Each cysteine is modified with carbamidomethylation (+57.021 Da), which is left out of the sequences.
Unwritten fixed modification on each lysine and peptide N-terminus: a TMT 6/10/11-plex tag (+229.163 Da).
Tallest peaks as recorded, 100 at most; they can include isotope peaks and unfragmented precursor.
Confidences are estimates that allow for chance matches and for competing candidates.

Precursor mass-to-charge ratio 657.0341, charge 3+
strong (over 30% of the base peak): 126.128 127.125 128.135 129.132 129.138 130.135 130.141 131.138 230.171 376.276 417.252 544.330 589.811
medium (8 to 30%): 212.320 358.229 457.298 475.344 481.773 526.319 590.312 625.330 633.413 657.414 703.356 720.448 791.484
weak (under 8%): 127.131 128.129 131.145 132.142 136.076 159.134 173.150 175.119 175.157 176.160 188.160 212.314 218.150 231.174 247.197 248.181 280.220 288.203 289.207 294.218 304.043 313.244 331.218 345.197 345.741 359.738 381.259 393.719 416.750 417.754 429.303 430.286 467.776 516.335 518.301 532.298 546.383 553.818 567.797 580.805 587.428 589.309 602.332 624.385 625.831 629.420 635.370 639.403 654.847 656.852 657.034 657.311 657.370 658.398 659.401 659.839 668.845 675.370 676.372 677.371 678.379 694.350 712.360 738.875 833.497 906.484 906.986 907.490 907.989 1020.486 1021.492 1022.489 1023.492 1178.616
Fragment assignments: 376.276 = y1 +K; 475.344 = y2 +V; 546.383 = y3 +A; 633.413 = y4 +S; 720.448 = y5 +S; 791.484 = y6 +A; 587.428 = b1 +K; 294.218 = b1^2+; 359.738 = b2^2+ +M; 833.497 = b3 +D; 417.252 = b3^2+; 481.773 = b4^2+ +E; 532.298 = b5^2+ +T; 1178.616 = b6 +D; 589.811 = b6^2+; 625.330 = b7^2+ +A; 668.845 = b8^2+ +S; 712.360 = b9^2+ +S; 580.805 = b6-18^2+; 659.839 = b8-18^2+; 703.356 = b9-18^2+; 738.875 = b10-18^2+; 657.034 = p^3+; 230.171 = whole tag; 126.128 = reporter; 127.125 = reporter; 127.131 = reporter; 128.129 = reporter; 128.135 = reporter; 129.132 = reporter; 129.138 = reporter; 130.135 = reporter; 130.141 = reporter; 131.138 = reporter; 131.145 = reporter; 132.142 = reporter M+1; 231.174 = whole tag M+1; 417.754 = b3^2+ M+1; 590.312 = b6^2+ M+1; 625.831 = b7^2+ M+1; 657.370 = p^3+ M+1
Hits: {"KMDETDASSAVK": "confident, 99%"}
Share of listed intensity explained: 77%
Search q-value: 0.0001
From protein: TAR DNA-binding protein 43 (Tardbp, Q921F2)
Position in protein: 84-95
Organism: Mus musculus
Precursor neutral mass: 1968.080 Da
Residues whose order the peaks leave open: none

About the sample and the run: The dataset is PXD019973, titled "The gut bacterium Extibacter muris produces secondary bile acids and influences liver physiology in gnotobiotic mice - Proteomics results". Sample source (organism): Mus musculus. The sample: material: liver. Enzymatic digestion was performed using trypsin. The peptides were measured on Q Exactive HF.